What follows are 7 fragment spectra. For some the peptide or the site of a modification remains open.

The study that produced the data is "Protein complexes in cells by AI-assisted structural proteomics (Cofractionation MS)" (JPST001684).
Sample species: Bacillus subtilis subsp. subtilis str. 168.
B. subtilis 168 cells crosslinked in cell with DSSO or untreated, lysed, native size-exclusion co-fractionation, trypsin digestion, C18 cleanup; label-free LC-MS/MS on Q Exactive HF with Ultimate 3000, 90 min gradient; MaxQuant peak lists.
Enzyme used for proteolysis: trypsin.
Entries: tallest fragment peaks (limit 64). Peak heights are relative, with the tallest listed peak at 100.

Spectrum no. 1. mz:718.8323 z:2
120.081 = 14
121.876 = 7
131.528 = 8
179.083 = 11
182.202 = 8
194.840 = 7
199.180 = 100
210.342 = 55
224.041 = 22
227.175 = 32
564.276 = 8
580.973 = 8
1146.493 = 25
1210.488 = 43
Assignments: 199.180: a2 | 1210.488: y10 | 227.175: b2 | 1146.493: y10-CH4SO | 564.276: y4
Putative peptide: ILSGDEEEIEM[Oxidation]R [toss-up, 60%] or something else [toss-up, 40%]

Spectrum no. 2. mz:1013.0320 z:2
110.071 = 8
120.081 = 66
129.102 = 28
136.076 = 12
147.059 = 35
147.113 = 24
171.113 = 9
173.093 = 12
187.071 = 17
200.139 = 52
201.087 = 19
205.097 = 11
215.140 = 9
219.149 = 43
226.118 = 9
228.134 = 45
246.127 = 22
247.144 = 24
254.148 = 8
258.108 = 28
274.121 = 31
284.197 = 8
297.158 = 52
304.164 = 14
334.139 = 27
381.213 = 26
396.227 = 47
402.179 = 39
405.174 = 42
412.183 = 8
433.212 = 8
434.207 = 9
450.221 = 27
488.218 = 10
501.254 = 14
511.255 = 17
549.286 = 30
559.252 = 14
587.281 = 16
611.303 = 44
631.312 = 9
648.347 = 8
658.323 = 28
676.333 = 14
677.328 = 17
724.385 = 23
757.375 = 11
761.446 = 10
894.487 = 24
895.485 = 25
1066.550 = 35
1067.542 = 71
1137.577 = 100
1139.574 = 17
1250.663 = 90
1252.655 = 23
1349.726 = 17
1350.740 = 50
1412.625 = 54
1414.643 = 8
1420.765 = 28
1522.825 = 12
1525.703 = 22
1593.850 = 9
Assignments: 1137.577: y11 | 1250.663: y12 | 120.081: immonium F | 611.303: y5 | 219.149: a2 | 405.174: internal FGEA | 1066.550: y10 | 258.108: internal GEA | 658.323: b7-H2O | 129.102: y1-H2O | 1420.765: y14 | 334.139: internal FGE | 381.213: y3 | 895.485: y8+i | 894.487: y8 | 147.113: y1 | 247.144: b2 | 724.385: y6 | 1349.726: y13 | 587.281: b6-H2O | 304.164: b3 | 676.333: b7 | 284.197: internal AVL | 433.212: b4
Putative peptide: VFGEATAVLAGDGLLTESFK [near certain, 99%]
Error: +1.4 ppm

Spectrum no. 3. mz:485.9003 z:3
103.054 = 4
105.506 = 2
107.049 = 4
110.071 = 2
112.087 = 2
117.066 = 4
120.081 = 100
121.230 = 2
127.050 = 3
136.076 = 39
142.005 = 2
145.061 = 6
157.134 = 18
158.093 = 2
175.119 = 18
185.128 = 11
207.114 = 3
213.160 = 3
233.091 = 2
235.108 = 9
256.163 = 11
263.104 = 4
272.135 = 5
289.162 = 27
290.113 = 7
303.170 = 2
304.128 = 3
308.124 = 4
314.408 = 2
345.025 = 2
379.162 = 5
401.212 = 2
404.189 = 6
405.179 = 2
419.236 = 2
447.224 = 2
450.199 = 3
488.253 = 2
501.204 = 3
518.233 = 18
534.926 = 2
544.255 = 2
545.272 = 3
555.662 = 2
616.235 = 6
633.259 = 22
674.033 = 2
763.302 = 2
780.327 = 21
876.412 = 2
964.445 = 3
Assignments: 120.081: immonium F | 136.076: immonium Y | 289.162: y2 | 633.259: y5 | 780.327: y6 | 175.119: y1 | 518.233: y4 | 157.134: internal AI-CO | 185.128: internal AI | 235.108: internal YA | 290.113: b3-H2O | 145.061: b2 | 616.235: y5-NH3 | 404.189: y3 | 379.162: b4 | 272.135: y2-NH3 | 117.066: a2 | 308.124: b3 | 263.104: internal FD | 545.272: b6-H2O | 207.114: internal YA-CO | 964.445: y8 | 501.204: y4-NH3 | 127.050: b2-H2O | 447.224: internal ALFD | 112.087: immonium R-NH3 | 158.093: y1-NH3 | 763.302: y6-NH3
Putative peptide: GSYAIALFDNDNR [near certain, 99%]
Error: +0.0 ppm

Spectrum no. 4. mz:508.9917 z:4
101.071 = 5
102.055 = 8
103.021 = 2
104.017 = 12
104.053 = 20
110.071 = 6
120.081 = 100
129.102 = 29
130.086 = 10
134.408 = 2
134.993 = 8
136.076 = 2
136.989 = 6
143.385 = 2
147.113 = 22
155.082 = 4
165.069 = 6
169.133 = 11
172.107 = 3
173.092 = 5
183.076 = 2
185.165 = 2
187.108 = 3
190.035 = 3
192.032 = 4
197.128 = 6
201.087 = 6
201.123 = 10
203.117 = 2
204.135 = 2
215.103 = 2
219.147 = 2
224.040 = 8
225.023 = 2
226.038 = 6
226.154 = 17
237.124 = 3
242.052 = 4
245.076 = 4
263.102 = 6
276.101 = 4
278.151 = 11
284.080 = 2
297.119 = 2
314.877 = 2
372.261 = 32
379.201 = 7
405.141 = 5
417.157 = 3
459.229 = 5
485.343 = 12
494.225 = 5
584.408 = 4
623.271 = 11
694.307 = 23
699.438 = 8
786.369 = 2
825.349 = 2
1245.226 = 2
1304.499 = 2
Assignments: 120.081: immonium F | 129.102: y1-H2O | 694.307: y6 | 147.113: y1 | 104.053: immonium M | 623.271: y5 | 169.133: internal PV-CO | 278.151: y2 | 130.086: y1-NH3 | 102.055: immonium E | 379.201: y3 | 197.128: internal PV | 110.071: immonium H | 201.087: internal AE | 101.071: a1 | 494.225: y4 | 173.092: internal AE-CO | 245.076: internal DE | 172.107: a2 | 825.349: y7 | 297.119: b3-H2O | 183.076: b2-NH3
Putative peptide: QADEGKHPVVFMAEDTMK [very likely, 90%]
Error: -0.8 ppm

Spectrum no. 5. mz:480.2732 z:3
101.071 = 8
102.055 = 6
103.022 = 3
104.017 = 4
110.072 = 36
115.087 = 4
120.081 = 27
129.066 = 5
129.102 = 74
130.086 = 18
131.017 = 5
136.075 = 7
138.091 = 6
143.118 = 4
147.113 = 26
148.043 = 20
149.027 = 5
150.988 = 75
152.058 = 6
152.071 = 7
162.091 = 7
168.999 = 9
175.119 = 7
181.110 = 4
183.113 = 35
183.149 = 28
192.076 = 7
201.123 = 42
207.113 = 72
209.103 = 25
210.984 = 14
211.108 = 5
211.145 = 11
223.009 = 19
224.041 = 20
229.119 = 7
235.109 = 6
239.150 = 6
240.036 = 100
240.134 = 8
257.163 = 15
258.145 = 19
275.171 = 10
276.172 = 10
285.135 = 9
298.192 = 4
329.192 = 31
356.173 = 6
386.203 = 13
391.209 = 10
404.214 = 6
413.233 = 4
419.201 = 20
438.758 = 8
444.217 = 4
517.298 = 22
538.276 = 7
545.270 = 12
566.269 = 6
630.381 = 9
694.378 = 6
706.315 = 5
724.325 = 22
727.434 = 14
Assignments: 129.102: y1-H2O | 201.123: a2 | 110.072: immonium H | 120.081: immonium F | 147.113: y1 | 517.298: y4 | 419.201: b4-H2O | 258.145: y2-NH3 | 130.086: y1-NH3 | 257.163: y2-H2O | 727.434: y6 | 386.203: y3-H2O | 275.171: y2 | 630.381: y5 | 101.071: immonium Q | 229.119: b2 | 404.214: y3 | 138.091: y2²⁺ | 102.055: a1 | 566.269: b5-H2O | 356.173: internal AHF | 211.108: b2-H2O | 413.233: internal HFK
Putative peptide: EVAHFKPIIEQK [near certain, 99%]
Error: -0.2 ppm

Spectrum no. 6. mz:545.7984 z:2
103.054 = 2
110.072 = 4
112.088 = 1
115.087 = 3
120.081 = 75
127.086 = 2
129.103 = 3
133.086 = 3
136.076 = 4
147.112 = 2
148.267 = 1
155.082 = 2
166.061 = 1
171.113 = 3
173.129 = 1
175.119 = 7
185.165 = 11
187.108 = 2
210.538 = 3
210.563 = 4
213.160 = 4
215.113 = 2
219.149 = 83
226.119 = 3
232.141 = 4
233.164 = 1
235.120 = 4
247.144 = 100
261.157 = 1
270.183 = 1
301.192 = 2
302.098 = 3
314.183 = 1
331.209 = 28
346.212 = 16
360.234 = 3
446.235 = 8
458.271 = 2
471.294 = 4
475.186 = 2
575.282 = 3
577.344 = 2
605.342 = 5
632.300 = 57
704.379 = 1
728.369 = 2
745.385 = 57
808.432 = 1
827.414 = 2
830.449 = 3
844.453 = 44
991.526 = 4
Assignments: 247.144: b2 | 219.149: a2 | 120.081: immonium F | 632.300: y6 | 745.385: y7 | 844.453: y8 | 331.209: y3 | 346.212: b3 | 185.165: internal VL-CO | 446.235: y4 | 175.119: y1 | 991.526: y9 | 213.160: internal VL | 232.141: y2 | 171.113: internal LG | 302.098: internal GED | 575.282: y5 | 215.113: y2-NH3 | 112.088: immonium R-NH3 | 270.183: internal VLG | 314.183: y3-NH3
Putative peptide: VFVLGEDVGR [near certain, 99%]
Error: +0.4 ppm

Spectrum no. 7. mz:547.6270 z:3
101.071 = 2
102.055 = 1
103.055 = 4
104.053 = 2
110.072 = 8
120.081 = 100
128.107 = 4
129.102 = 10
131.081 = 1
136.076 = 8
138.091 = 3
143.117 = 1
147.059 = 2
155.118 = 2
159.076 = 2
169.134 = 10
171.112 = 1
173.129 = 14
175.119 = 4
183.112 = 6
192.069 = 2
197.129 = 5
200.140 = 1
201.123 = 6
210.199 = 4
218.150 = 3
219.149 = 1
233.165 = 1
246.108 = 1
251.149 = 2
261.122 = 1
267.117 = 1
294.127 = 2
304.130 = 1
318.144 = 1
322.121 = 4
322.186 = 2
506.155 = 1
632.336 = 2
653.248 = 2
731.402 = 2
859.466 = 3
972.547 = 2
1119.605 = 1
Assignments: 120.081: immonium F | 173.129: a2 | 129.102: y1-H2O | 136.076: immonium Y | 183.112: b2-H2O | 201.123: b2 | 859.466: y7 | 101.071: immonium Q | 632.336: y5 | 972.547: y8 | 159.076: internal SA | 731.402: y6 | 102.055: immonium E | 1119.605: y9 | 131.081: internal SA-CO | 246.108: internal SAS
Putative peptide: LSASYFLQVEEARK [very likely, 90%]
Error: +1.3 ppm